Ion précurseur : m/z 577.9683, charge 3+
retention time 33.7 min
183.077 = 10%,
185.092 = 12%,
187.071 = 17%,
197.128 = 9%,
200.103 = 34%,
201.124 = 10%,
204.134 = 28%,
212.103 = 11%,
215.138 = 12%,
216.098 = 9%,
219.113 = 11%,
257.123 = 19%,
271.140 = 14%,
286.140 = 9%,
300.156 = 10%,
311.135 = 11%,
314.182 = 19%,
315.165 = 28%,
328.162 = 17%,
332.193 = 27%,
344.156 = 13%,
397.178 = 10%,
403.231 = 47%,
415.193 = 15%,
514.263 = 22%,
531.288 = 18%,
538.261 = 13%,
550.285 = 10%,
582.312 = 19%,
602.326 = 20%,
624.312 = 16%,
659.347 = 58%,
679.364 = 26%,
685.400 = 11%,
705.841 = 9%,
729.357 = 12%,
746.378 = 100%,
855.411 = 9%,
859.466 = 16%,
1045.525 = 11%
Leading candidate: AAQTTTLGEISGAQAQGK (confidence 98%)
Mods: none; Chemical formula: C71H122N22O28; Monoisotopic mass: 1730.8799 Da; Protein: Coiled-coil domain-containing protein 39 (LMXM_30_0230, E9B1H3); Neutral mass: 1730.883 Da
Annotation:
187.071  int(GE)
197.128  int(TL-H2O)
200.103  int(AQ)
201.124  int(IS)
204.134  y2
215.138  int(TL)
216.098  int(SGA)
257.123  int(GAQ)
271.140  b3
300.156  int(LGE)
314.182  y3-H2O
315.165  y3-NH3
328.162  int(QAQ)
332.193  y3
344.156  int(SGAQ)
403.231  y4
514.263  y5-NH3
531.288  y5
602.326  y6
659.347  y7
729.357  y8-NH3
746.378  y8
859.466  y9
1045.525  y11

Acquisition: Material from Leishmania mexicana MHOM/GT/2001/U1103 was analysed. Proteolysis: trypsin. Setup: Q Exactive, HCD.